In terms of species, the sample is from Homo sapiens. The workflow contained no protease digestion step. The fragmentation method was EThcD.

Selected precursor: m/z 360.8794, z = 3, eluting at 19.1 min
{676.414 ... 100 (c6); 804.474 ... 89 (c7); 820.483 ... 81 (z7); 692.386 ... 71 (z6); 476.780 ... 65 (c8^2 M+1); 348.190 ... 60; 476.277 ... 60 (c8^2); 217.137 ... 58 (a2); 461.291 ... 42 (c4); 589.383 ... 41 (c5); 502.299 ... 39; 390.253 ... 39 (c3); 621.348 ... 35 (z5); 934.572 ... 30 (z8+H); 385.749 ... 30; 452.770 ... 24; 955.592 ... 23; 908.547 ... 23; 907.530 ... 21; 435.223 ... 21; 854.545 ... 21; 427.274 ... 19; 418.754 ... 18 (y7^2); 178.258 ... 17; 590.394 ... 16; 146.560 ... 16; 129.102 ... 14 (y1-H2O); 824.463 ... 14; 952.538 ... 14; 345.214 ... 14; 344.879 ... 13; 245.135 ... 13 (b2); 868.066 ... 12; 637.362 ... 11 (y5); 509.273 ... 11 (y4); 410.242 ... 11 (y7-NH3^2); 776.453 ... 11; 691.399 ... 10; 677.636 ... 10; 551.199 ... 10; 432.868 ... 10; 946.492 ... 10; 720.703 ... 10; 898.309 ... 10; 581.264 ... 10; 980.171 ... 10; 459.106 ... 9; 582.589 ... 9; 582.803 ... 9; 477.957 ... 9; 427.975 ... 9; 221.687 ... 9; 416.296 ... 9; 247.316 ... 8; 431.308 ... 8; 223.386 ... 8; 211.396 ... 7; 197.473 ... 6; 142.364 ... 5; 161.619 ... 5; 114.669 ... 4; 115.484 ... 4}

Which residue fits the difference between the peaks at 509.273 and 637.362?
Taking the difference yields 128.089, in agreement with lysine (K), residue mass 128.095.

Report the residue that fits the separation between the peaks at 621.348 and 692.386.
A difference of 71.038 is observed; it matches alanine (A), residue mass 71.037.

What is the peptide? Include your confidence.
MIKAKSQFK, secure

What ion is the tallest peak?
The peak at m/z 676.414 comes from c6, that is, the first 6 residues (MIKAKS), charge 1+.

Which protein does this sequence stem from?
AP-1 complex subunit mu-1 (AP1M1, Q9BXS5), residues 294 to 302.

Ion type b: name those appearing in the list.
b2.